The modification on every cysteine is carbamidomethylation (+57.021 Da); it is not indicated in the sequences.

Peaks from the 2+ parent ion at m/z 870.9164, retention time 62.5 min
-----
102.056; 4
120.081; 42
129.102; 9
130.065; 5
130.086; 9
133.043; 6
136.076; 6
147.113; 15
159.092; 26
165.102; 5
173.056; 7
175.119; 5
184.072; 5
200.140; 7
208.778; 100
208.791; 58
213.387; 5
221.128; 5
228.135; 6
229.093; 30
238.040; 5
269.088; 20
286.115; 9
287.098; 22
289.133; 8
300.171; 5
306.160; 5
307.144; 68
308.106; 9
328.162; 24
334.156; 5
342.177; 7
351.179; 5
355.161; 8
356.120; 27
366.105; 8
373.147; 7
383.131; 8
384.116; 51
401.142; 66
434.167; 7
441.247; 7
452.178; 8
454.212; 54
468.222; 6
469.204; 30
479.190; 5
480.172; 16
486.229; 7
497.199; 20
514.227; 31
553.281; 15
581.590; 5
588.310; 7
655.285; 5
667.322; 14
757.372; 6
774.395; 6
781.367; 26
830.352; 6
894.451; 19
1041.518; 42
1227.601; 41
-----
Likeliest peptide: DGNNIWFLNNVFCK
Posterior probability: 0.99
Formula: C79H113N21O22S
Theoretical neutral mass: 1739.8090 Da
Bonds covered: 12 of 13
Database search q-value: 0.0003
Neutral mass: 1739.818 Da
Peak assignments: 120.081 (imm. F) | 129.102 (y1-H2O) | 130.086 (y1-NH3) | 133.043 (imm. C(cam)) | 147.113 (y1) | 159.092 (imm. W) | 173.056 (b2) | 200.140 (int NI-CO) | 228.135 (int NI) | 229.093 (int NN) | 269.088 (b3-H2O) | 286.115 (int GNN) | 287.098 (b3) | 289.133 (y2-H2O) | 300.171 (int IW) | 306.160 (int WF-CO) | 307.144 (y2) | 308.106 (int FC) | 328.162 (int NNV) | 334.156 (int WF) | 342.177 (int NNI) | 373.147 (a4) | 383.131 (b4-H2O) | 384.116 (b4-NH3) | 401.142 (b4) | 441.247 (int LNNV) | 454.212 (y3) | 486.229 (a5) | 497.199 (b5-NH3) | 514.227 (b5) | 553.281 (y4) | 667.322 (y5) | 781.367 (y6) | 830.352 (b7-NH3) | 894.451 (y7) | 1041.518 (y8) | 1227.601 (y9)

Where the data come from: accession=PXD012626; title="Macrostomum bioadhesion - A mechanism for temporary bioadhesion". The sample was obtained from Macrostomum lignano. Protease used: trypsin. Spectra from Q Exactive, fragmentation method HCD.